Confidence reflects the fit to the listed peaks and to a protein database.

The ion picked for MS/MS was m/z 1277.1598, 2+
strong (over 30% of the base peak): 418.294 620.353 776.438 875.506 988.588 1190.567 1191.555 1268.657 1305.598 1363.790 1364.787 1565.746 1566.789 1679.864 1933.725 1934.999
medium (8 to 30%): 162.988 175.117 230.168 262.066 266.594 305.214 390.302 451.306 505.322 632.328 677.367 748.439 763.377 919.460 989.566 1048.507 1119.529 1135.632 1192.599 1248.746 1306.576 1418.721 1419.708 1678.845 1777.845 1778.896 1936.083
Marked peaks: 175.117 y1; 632.328 y5; 763.377 y6; 919.460 y8; 1048.507 y9; 1119.529 y10; 1190.567 y11; 1305.598 y12; 1565.746 y14; 1678.845 y15; 418.294 b1; 505.322 b2; 620.353 b3; 677.367 b4; 776.438 b5; 875.506 b6; 988.588 b7; 1248.746 b9; 1363.790 b10; 390.302 a1; 1268.657 precursor-NH3^2; 305.214 intact tag; 1364.787 b10 M+1
Best candidate: (+304.21)-ISDGVVLFIDAAEGVMLNTER
Est. probability: 0.90
Modifications: a TMTpro tag on the N-terminus
Molecular formula: C106[13C]7H186N26[15N]2O36S
Calculated monoisotopic mass: 2552.3481 Da
Error: -16.8 ppm
Explained intensity: 62%
Bond coverage: 15 of 20
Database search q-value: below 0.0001
Order not shown by the fragments: F8-I9, G14-V15, L17-E20

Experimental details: Species in the dataset: Homo sapiens and Bos taurus. Tryptic digests labelled with TMTpro, quenched/treated with Tris, hydroxylamine or methylamine (or methanol, ammonium hydroxide for protein mix, 3 h); channels pooled and phosphopeptides enriched with magnetic Zr IMAC beads; LC-MS/MS on Orbitrap Ascend. Experimental condition: strain: Expi293; material: cell line tryptic peptides; treatment: Tris quench. The digest was prepared with trypsin. The mass spectrometer used was Orbitrap Ascend, with HCD as the fragmentation method.